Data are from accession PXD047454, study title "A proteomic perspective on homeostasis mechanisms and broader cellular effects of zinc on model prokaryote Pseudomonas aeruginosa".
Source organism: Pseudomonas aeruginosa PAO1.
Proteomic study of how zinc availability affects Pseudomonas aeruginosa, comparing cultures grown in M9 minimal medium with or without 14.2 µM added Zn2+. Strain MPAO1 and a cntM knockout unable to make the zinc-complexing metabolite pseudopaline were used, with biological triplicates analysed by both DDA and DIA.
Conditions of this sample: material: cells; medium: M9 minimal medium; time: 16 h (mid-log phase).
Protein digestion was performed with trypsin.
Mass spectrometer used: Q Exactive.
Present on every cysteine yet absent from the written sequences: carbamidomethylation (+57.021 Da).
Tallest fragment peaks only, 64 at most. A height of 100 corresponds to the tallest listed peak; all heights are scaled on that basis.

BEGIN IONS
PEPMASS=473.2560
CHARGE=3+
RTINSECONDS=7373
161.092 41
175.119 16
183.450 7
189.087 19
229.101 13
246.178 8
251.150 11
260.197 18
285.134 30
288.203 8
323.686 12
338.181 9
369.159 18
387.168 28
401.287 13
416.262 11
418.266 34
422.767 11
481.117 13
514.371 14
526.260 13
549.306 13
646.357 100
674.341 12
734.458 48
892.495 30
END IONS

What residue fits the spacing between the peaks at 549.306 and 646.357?
Observed difference: 97.051. Matching residue: proline (P). Residue mass: 97.053.

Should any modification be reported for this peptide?
No, nothing to report.

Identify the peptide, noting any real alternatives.
TSSLHFVPMSALK, near certain

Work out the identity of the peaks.
* 161.092 = a2
* 189.087 = b2
* 229.101 = int PM
* 251.150 = int LH
* 260.197 = y2
* 285.134 = int HF
* 323.686 = y6++
* 338.181 = int SLH
* 387.168 = int PMSA
* 418.266 = y4
* 526.260 = b5
* 549.306 = y5
* 646.357 = y6
* 892.495 = y8

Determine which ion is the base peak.
mz=646.357; ion=y6; description=the last 6 residues (PMSALK), charge 1+

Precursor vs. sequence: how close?
Since the calculated m/z is 473.2551, the error works out to +1.9 ppm.

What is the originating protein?
Bifunctional enzyme CysN/CysC (cysNC, O50274), residues 195 to 207.

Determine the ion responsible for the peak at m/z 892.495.
Peak m/z 892.495 -> y8: the last 8 residues (FVPMSALK), charge 1+.